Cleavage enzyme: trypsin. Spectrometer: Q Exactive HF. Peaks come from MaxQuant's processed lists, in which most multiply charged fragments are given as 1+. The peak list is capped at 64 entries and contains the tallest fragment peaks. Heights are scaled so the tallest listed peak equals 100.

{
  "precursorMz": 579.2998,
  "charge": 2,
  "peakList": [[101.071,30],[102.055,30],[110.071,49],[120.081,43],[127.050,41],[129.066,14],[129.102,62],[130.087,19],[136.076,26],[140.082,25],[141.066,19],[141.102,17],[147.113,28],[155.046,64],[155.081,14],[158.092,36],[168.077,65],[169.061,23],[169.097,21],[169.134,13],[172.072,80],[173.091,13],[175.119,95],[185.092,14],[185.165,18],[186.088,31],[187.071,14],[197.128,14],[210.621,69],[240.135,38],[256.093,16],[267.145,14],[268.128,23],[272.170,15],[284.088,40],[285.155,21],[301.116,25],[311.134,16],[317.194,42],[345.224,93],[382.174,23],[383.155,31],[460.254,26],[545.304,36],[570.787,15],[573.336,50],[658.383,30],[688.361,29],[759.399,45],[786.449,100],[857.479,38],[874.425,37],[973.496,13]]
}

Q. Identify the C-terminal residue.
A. It is arginine (R).

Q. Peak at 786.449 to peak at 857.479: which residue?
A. Peak-to-peak difference 71.030; matches alanine (A), residue mass 71.037.

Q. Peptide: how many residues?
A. 12 residues in total.

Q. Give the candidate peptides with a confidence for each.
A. GNEAGALLDAAR (near certain, 99%)

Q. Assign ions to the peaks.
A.
| m/z | ion |
|---|---|
| 786.449 | y8 |
| 175.119 | y1 |
| 172.072 | b2 |
| 155.046 | b2-NH3 |
| 317.194 | y3 |
| 284.088 | b3-NH3 |
| 857.479 | y9 |
| 158.092 | y1-NH3 |
| 545.304 | y5 |
| 102.055 | imm E |
| 658.383 | y6 |
| 301.116 | b3 |
| 570.787 | prec-NH3^2 |

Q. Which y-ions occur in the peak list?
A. y1, y3, y5, y6, y8 and y9.

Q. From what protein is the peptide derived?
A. Tol-Pal system protein TolQ (exbB2, Q0K7W2), residues 103 to 114; it is shared, with other genes numbering 1.

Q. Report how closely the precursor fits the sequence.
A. The expected m/z is 579.2991, making the error +1.2 ppm.